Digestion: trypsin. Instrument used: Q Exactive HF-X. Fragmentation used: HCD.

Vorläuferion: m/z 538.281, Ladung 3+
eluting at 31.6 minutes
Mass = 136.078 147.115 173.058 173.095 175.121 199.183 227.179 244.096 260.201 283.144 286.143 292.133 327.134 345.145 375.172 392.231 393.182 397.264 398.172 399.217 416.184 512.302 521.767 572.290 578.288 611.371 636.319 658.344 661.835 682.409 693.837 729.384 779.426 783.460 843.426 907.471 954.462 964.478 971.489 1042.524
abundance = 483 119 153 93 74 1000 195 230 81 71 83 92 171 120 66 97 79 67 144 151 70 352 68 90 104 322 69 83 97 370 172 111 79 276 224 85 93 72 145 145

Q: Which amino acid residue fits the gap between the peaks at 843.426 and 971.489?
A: The residue matching the gap of 128.063 is glutamine (Q), residue mass 128.059.

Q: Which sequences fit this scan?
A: IIDGATAQNAM(+15.99)NHIK, confident, 99%

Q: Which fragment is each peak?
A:
y1+: 147.115
DG internal: 173.058
AT internal: 173.095
a2+: 199.183
b2+: 227.179
DGA internal: 244.096
y2+: 260.201
IDG internal: 286.143
DGAT internal: 345.145
y3+: 397.264
y9++: 521.767
y10++: 572.290
y12++: 636.319
y5+: 658.344
y13-CH4SO++: 661.835
y13++: 693.837
y6+: 729.384
y7-CH4SO+: 779.426
y7+: 843.426
y8-NH3+: 954.462
y8+: 971.489
y9+: 1042.524
Probable second peptide in the scan: AGYTAVISHR (2+), giving y1+ 175.121, b3+ 292.133, b4+ 393.182, y3+ 399.217, y4+ 512.302, y5+ 611.371, y6+ 682.409, y7+ 783.460